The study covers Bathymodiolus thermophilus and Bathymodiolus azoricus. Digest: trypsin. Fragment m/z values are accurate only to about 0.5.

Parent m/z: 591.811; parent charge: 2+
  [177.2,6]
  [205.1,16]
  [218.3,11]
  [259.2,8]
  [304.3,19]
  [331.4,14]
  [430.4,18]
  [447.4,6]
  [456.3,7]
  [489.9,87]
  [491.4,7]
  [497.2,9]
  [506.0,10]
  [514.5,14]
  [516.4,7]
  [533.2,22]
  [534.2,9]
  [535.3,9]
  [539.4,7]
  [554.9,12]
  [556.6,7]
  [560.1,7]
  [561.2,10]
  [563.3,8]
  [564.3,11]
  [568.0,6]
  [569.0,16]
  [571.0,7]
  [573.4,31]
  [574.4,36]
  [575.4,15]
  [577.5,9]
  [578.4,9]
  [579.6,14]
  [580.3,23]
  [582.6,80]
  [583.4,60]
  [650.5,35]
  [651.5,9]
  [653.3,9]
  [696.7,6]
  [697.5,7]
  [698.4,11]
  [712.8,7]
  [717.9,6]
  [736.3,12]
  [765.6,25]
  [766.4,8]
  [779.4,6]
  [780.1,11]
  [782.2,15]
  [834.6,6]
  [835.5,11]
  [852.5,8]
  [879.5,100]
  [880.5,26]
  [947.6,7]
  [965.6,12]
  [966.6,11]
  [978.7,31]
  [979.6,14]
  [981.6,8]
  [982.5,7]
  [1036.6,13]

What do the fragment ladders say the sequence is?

The precursor at m/z 591.811 with charge 2+ has a neutral mass of 1181.607 Da.

Series: y; read from: C-terminus; start: water plus a proton (19.018):
y2 218.3: +199.3 = tentatively A + K/Q, order unknown
y3 331.4: +113.1 = L/I
y4 430.4: +99.0 = V
y6 650.5: +220.1 = tentatively G + Y, order unknown
y7 765.6: +115.1 = D
y8 879.5: +113.9 = N
y9 978.7: +99.2 = V
Spacing between the final y ion and MH+: 203.9 = tentatively C + T, or F + G, or G + M(+15.99), order unknown

b ions, from the N-terminus, starting at a proton (1.007):
b2 205.1: +204.1 = tentatively C + T, or F + G, or G + M(+15.99), order unknown
b3 304.3: +99.2 = V
b5 533.2: +228.9 = tentatively D + N, or K/Q + T, order unknown
b(n) 852.5: +319.3 = tentatively R + Y, order unknown
b(n) 965.6: +113.1 = L/I
b(n) 1036.6: +71.0 = A
Mass difference, last b ion to MH+ minus H2O: 128.0 = K/Q

Result: [204.1 Da]VND[220.1 Da]VLA(K/Q), incomplete where a mass is shown. L = Leu or Ile.

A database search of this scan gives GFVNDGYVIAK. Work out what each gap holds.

GF accounts for the 204.1 gap (calc. 204.090).
GY accounts for the 220.1 gap (calc. 220.085).
Total: 1181.608 Da calculated, 1181.607 Da from the precursor.

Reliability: 0.99
Fragment annotation:
177.2: a2
205.1: b2
218.3: y2
304.3: b3
331.4: y3
430.4: y4
489.9: y9++
516.4: b5-NH3
533.2: b5
534.2: b5 13C
582.6: prec-H2O++
650.5: y6
651.5: y6 13C
736.3: b7-NH3
765.6: y7
766.4: y7 13C
834.6: b8-H2O
835.5: b8-NH3
852.5: b8
879.5: y8
880.5: y8 13C
947.6: b9-H2O
965.6: b9
978.7: y9
979.6: y9 13C
1036.6: b10